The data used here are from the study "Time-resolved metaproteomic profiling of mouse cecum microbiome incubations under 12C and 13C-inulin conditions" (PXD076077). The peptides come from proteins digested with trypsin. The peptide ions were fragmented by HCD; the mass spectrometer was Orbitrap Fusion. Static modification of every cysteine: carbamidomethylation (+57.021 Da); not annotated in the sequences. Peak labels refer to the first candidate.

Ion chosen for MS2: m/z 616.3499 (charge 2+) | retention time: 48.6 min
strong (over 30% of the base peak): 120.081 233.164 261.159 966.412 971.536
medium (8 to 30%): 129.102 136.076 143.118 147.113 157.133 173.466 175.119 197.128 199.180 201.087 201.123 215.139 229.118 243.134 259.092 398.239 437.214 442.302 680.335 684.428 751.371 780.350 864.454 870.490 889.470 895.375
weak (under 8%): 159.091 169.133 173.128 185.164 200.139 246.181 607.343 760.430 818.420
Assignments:
147.113  y1+ +K
246.181  y2+ +V
442.302  y4+ +PV
684.428  y6+ +EL
870.490  y8+ +GE
971.536  y9+ +T
261.159  b2+ +FL
129.102  y1-H2O+
233.164  a2+
607.343  p-H2O++
169.133  int. PV-CO
197.128  int. PV
215.139  int. LT
243.134  int. EL
259.092  int. EE
120.081  Imm-F
Matches: {"FLTGEELPVVK": 0.99}
Mods: none | Intensity explained: 57% | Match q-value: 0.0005